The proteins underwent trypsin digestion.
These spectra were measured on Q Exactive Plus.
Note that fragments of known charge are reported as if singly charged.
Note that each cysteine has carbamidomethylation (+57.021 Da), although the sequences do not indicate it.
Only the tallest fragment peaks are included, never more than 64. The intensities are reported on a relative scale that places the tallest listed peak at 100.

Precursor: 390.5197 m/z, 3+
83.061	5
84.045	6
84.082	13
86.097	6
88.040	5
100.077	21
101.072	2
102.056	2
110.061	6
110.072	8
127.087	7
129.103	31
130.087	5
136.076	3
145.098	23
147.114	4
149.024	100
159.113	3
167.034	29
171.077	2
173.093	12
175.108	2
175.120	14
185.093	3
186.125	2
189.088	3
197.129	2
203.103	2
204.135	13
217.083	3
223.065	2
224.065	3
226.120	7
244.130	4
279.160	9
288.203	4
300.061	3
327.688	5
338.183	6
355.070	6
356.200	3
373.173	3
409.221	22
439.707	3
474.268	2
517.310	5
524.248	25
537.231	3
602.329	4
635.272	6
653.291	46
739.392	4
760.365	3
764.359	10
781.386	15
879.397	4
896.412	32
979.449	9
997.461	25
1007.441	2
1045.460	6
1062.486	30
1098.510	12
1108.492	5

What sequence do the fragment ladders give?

Precursor neutral mass is 1168.537 Da (m/z 390.5197, charge state 3+).

Starting from water plus a proton (19.018), the y series reads from the C-terminus:
y1 175.120: +156.102 = R
y2 338.183: +163.063 = Y
y3 409.221: +71.038 = A
y4 524.248: +115.027 = D
y5 653.291: +129.043 = E
y6 781.386: +128.095 = K
y7 896.412: +115.026 = D
y8 997.461: +101.049 = T
y9 1098.510: +101.049 = T
MH+ exceeds the last y ion by 71.03, corresponding to A

The matching sequence is ATTDKEDAYR, which has a calculated mass of 1168.536 Da.

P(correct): 99%
Peak labels: E-18 immonium = 84.045, K-17 immonium = 84.082, D immonium = 88.040, E immonium = 102.056, Y immonium = 136.076, a2 = 145.098, b2 = 173.093, internal-TT-28 = 175.108, y1 = 175.120, internal-TT-18 = 185.093, internal-TD-28 = 189.088, internal-TT = 203.103, internal-TD = 217.083, internal-DK = 244.130, y2 = 338.183, internal-DKE = 373.173, y3 = 409.221, y7-18^2 = 439.707, y4 = 524.248, y5 = 653.291, y6-17 = 764.359, y6 = 781.386, y7 = 896.412, y8-18 = 979.449, y8 = 997.461, y9 = 1098.510